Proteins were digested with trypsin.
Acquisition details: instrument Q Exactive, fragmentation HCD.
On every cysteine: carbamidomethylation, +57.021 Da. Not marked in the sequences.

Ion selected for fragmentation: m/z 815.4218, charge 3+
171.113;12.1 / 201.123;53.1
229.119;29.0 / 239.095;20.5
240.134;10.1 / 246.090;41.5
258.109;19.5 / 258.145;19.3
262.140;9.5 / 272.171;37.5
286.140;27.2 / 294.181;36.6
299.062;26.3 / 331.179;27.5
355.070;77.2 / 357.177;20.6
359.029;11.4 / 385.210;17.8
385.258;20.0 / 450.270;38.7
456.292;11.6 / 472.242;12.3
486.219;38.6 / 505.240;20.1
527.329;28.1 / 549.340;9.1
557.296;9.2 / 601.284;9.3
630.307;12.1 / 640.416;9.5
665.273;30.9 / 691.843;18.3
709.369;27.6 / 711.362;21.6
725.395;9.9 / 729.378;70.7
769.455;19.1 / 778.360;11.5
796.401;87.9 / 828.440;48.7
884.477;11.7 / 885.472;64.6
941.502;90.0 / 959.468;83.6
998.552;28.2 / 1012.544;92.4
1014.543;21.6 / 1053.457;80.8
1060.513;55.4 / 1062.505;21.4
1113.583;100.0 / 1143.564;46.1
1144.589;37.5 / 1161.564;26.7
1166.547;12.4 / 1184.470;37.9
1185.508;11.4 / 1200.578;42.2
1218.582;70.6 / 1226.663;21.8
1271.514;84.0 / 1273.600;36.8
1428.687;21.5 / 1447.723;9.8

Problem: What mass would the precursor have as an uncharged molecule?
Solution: The neutral mass is 2443.244 Da, from (m/z − 1.00728) × 3.

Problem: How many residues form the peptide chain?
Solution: 23 residues.

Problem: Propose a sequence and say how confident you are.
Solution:
1) KEDVGTVVGIDLGTTYSCVGVFK (confident)

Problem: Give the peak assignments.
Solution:
171.113,GI internal
201.123,TV internal
229.119,ID internal
240.134,b2-H2O
258.145,b2
286.140,GID internal
294.181,y2
385.210,VGID internal
450.270,y4
472.242,b4
549.340,y5
557.296,b11++
601.284,y11-NH3++
630.307,b6
709.369,y6
711.362,b7-H2O
729.378,b7
796.401,y7
828.440,b8
885.472,b9
959.468,y8
998.552,b10
1060.513,y9
1113.583,b11
1143.564,y10-H2O
1161.564,y10
1200.578,y11-H2O
1218.582,y11
1226.663,b12
1428.687,y13-H2O
Likely also present: GMGLSMGSMICGWDK/2 at m/z 815.35, with b3 246.090, y2 262.140, y4 505.240, y5 665.273, y6 778.360, y11 1271.514